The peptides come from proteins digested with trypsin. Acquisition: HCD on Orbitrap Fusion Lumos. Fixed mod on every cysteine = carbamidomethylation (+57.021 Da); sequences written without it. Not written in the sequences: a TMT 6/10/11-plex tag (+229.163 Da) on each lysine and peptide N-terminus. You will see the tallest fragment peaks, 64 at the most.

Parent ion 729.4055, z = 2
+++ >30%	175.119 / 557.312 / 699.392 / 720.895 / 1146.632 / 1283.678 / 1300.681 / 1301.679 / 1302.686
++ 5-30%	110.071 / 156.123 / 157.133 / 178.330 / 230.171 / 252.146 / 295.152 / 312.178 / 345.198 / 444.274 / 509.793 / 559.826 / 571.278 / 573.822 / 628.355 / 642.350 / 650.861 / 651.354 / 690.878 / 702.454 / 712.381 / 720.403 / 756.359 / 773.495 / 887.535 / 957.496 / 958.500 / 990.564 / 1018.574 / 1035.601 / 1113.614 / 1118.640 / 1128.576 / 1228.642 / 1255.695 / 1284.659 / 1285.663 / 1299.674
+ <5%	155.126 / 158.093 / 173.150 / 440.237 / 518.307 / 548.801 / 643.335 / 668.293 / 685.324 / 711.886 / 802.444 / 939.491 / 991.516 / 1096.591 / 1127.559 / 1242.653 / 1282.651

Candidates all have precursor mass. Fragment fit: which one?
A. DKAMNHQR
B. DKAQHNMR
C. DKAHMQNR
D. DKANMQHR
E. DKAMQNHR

The peptide is DKANMQHR (D).

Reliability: firm
What each peak is:
110.071 → imm. H
158.093 → y1-NH3+
175.119 → y1+
230.171 → tag ion
295.152 → y2-NH3+
312.178 → y2+
345.198 → b1+
440.237 → y3+
444.274 → b4++
509.793 → b5++
548.801 → y7-NH3++
557.312 → y7++
571.278 → y4+
573.822 → b6++
642.350 → b7++
668.293 → y5-NH3+
685.324 → y5+
702.454 → b2+
720.403 → precursor-H2O++
720.895 → precursor-NH3++
756.359 → y6+
773.495 → b3+
887.535 → b4+
1018.574 → b5+
1096.591 → y7-NH3+
1113.614 → y7+
1118.640 → a6+
1146.632 → b6+